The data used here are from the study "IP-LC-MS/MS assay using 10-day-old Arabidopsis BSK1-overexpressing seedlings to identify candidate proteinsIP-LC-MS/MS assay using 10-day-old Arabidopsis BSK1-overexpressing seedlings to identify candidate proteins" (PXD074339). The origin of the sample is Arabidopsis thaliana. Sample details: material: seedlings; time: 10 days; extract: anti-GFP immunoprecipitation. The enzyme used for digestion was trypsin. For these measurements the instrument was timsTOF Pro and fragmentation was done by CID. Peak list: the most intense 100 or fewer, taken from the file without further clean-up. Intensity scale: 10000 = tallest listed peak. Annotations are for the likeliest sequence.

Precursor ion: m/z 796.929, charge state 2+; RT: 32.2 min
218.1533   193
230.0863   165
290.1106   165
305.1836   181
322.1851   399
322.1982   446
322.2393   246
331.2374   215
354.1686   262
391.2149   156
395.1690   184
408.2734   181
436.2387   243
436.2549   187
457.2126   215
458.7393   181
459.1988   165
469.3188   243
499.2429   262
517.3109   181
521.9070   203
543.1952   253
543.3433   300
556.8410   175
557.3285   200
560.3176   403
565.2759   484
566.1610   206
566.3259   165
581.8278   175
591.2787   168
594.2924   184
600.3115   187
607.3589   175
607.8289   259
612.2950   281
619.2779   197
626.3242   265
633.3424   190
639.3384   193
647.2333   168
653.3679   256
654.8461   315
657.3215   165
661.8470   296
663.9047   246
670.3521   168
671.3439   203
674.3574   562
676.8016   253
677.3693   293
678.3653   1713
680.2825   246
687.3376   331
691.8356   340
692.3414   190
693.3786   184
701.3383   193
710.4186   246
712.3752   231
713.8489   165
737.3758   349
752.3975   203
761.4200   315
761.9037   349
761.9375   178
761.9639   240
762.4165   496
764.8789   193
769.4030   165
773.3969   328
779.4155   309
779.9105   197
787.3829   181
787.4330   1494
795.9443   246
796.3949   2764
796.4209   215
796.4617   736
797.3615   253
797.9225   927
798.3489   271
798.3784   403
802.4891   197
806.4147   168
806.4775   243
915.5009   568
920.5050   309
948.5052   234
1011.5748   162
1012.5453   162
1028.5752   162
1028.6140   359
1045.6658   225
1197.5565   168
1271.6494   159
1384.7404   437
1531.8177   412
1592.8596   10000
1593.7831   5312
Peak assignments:
| m/z | ion |
|---|---|
| 678.3653 | b6 |
| 787.4330 | y8 |
| 915.5009 | y9 |
| 674.3574 | y7 |
| 565.2759 | b5 |
| 1384.7404 | y13 |
| 560.3176 | y6 |
| 322.1851 | b3 |
| 761.4200 | y14^2+ |
| 436.2387 | b4 |
| 331.2374 | y3 |
| 752.3975 | y14-H2O^2+ |
| 218.1533 | y2 |
| 806.4147 | b7 |
| 657.3215 | y7-NH3 |
| 1028.5752 | y10 |
| 1271.6494 | y12 |
Ranking:
* AHLNEIQINGGDIAK, 0.99
Formula: C68H113N21O23 | Monoisotopic mass: 1591.8318 Da | Share of listed intensity explained: 17% | Order taken from the database: G10-D12, A14-K15